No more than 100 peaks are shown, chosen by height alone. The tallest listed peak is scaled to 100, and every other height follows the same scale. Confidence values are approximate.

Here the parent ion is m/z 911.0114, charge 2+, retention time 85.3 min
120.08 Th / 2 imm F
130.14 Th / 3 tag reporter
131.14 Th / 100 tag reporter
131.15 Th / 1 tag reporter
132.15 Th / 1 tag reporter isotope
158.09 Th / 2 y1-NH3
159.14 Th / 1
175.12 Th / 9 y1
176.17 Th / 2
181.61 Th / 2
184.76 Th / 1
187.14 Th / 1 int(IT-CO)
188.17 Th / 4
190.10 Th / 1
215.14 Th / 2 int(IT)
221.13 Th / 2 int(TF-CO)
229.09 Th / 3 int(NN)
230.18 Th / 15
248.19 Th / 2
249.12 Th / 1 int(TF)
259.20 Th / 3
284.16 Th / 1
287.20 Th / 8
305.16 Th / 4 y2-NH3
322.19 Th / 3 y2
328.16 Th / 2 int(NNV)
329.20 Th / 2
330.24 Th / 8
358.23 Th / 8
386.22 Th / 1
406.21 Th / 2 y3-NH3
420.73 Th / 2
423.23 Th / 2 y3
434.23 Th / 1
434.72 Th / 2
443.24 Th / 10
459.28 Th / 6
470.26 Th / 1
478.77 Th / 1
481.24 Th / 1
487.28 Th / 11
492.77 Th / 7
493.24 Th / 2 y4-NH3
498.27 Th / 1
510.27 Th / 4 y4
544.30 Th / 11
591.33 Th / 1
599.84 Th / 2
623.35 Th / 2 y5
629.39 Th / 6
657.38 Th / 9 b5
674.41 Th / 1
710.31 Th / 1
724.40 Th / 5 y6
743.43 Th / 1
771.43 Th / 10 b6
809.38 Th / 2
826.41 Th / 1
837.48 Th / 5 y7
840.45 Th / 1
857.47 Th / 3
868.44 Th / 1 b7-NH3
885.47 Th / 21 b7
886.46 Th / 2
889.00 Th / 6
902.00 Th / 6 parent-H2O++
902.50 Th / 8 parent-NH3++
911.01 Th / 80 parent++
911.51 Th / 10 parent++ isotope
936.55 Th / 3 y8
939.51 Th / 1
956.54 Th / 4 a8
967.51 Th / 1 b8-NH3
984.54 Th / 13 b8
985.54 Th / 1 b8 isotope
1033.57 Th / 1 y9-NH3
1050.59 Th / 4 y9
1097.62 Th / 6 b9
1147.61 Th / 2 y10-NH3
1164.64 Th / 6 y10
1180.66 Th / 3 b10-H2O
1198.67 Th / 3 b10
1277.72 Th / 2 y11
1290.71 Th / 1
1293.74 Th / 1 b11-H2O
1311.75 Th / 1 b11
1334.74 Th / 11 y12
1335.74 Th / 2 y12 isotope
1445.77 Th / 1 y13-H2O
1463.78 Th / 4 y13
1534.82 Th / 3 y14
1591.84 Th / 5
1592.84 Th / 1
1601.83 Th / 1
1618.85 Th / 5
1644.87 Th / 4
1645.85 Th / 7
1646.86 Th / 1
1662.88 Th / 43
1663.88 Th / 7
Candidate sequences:
1) (tmt)-GAEGLNNVITLSTFR [secure, 99%]
Mods: a TMT 6/10/11-plex tag on the N-terminus | Theoretical neutral mass: 1819.9995 Da | Mass error: +4.8 ppm | Matched intensity: 63% | Backbone bonds with an ion: 14 of 14 | Protein match: Thiol peroxidase (tpx, P0A864) | Position in protein: 96-110 | Specificity: one end was not made by the enzyme | Order taken from the database: none

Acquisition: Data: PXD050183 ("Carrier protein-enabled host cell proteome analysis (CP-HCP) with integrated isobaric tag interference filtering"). Organism of origin: Escherichia coli. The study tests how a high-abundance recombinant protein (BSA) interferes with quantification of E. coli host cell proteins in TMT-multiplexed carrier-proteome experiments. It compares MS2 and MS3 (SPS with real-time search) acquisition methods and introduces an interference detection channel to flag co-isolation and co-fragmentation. The digesting enzyme was trypsin. Precursors were fragmented using HCD; instrument: Orbitrap Fusion.